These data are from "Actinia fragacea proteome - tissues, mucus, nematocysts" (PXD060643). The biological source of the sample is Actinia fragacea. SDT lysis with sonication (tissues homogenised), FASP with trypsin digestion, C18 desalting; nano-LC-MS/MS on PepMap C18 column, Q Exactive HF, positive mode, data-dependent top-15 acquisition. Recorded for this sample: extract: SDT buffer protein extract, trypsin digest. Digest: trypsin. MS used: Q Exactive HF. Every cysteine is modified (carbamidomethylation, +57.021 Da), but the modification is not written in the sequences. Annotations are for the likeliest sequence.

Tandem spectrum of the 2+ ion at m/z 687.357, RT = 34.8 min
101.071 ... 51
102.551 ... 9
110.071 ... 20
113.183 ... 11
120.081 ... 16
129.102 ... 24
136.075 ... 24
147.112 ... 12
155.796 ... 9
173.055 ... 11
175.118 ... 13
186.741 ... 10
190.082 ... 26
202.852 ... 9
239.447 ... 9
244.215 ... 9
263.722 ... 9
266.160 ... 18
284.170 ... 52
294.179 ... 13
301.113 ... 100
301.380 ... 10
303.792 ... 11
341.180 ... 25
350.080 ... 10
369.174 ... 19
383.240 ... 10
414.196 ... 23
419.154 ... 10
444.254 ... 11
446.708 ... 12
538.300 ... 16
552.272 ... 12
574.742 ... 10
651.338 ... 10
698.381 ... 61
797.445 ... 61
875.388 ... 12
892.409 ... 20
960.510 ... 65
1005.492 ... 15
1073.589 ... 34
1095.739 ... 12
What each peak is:
imm Q	101.071
imm H	110.071
y1-H2O	129.102
imm Y	136.075
y1	147.112
b2	173.055
y2-H2O	266.160
y2	284.170
b3	301.113
y6-NH3^2+	341.180
y3	383.240
b4	414.196
y6	698.381
y7	797.445
b8	892.409
y8	960.510
y9	1073.589
Rank 1: DGQLYVSEVVHK (near certain)
Formula: C61H96N16O20; Intensity explained: 66%; Backbone bonds with an ion: 9 of 11; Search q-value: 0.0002; From protein: Leukocyte elastase inhibitor-like (LOC116293968, A0A6P8HXD8)